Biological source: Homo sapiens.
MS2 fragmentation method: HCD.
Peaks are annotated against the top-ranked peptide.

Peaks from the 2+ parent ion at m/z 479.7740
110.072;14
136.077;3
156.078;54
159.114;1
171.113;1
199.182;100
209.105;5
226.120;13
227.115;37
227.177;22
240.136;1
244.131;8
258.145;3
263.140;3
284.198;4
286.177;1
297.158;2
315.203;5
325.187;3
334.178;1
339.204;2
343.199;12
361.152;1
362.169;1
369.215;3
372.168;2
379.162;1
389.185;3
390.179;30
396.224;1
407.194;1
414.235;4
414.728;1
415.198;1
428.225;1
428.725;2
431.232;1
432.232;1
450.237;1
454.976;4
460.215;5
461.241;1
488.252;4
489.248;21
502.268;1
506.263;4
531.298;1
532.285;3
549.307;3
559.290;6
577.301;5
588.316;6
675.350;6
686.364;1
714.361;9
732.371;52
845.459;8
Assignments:
* 156.078 = y1
* 227.115 = y2
* 390.179 = y3
* 489.248 = y4
* 588.316 = y5
* 675.350 = y6
* 732.371 = y7
* 845.459 = y8
* 227.177 = b2
* 284.198 = b3
* 209.105 = y2-H2O
* 372.168 = y3-H2O
* 714.361 = y7-H2O
* 199.182 = a2
* 171.113 = int. LG
* 226.120 = int. GSV-H2O
* 240.136 = int. LGS-H2O
* 244.131 = int. GSV
* 258.145 = int. LGS
* 263.140 = int. VY
* 286.177 = int. SVV
* 334.178 = int. VYA
* 343.199 = int. GSVV
* 110.072 = immonium H
* 136.077 = immonium Y
Top hit: LLGSVVYAH
Assignment confidence: confident
Could also be: -
Modified residues: none
Molecular formula: C45H71N11O12
Calculated monoisotopic mass: 957.5284 Da
Error: +5.3 ppm
Share of listed intensity explained: 85%
Precursor neutral mass: 957.533 Da
Order not fixed by the main ion series: none